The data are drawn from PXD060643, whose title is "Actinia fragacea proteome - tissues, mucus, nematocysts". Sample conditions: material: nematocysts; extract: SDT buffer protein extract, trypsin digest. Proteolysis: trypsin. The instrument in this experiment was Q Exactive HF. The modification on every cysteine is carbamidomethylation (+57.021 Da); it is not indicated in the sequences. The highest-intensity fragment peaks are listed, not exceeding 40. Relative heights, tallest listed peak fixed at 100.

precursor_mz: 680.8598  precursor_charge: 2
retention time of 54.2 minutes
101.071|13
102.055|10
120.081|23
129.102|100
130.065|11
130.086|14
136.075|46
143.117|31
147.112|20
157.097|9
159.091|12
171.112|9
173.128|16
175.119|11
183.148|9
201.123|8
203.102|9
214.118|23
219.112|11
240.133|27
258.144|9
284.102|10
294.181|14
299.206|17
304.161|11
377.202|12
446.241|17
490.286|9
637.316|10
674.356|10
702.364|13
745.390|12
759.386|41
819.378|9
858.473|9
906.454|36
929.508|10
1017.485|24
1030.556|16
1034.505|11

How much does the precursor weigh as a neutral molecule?
That works out to 1359.705 Da: (m/z − 1.00728) × 2.

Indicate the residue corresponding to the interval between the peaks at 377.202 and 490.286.
The gap amounts to 113.084; the matching residue is leucine or isoleucine (L/I) at residue mass 113.084.

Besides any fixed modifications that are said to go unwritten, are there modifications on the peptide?
No modification to report.

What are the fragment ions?
147.112 -> y1 +K; 377.202 -> y3 +TE; 490.286 -> y4 +I; 702.364 -> y6 +PD; 759.386 -> y7 +G; 906.454 -> y8 +F; 1034.505 -> y9 +Q; 157.097 -> b2 +GV; 214.118 -> b3 +G; 130.086 -> y1-17; 258.144 -> y2-18; 1017.485 -> y9-17; 129.102 -> a2; 143.117 -> internal GI-28; 171.112 -> internal GI; 446.241 -> internal GIQF; 101.071 -> imm Q; 102.055 -> imm E; 120.081 -> imm F

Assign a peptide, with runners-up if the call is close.
GVGIQFGPDITEK
Match confidence: 99%

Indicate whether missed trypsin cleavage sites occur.
None.